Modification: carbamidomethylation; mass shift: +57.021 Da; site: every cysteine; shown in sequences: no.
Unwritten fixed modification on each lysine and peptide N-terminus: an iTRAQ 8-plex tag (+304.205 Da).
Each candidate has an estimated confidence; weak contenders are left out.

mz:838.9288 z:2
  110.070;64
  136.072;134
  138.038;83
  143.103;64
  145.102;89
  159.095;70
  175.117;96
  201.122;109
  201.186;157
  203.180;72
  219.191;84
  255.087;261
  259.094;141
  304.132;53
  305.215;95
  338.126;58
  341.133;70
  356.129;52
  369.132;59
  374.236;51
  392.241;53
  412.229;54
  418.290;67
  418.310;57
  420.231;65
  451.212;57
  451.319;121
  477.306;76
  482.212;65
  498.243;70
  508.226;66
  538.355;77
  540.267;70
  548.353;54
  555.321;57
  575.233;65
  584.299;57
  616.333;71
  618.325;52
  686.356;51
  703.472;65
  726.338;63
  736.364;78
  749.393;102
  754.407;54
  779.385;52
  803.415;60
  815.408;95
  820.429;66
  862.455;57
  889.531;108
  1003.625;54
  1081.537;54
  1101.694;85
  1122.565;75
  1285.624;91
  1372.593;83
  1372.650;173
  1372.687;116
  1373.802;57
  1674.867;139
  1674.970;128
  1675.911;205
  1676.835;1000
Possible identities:
1. SYMEIMAMIQR: 90%
PTMs: only the fixed ones | Chemical formula: C65[13C]7H121N18[15N]O20S3 | Mass error: +1.7 ppm | Bonds covered: 6 of 10 | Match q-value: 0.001 | Neutral mass: 1675.843 Da | Residues the ladder does not order: M6-Q10
Peaks accounted for:
749.393	y6+
175.117	y1+
305.215	whole tag
815.408	b4+
1285.624	y10+
1122.565	y9+
555.321	b2+
862.455	y7+
392.241	b1+
686.356	b3+

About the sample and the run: The sample was obtained from Arachis hypogaea. Experimental condition: run type: fraction series; material: shell; extract: high-pH reversed-phase peptide fraction; itraq channels: mixed treatment conditions. Protease for the digest: trypsin. Spectra were acquired on TripleTOF 5600.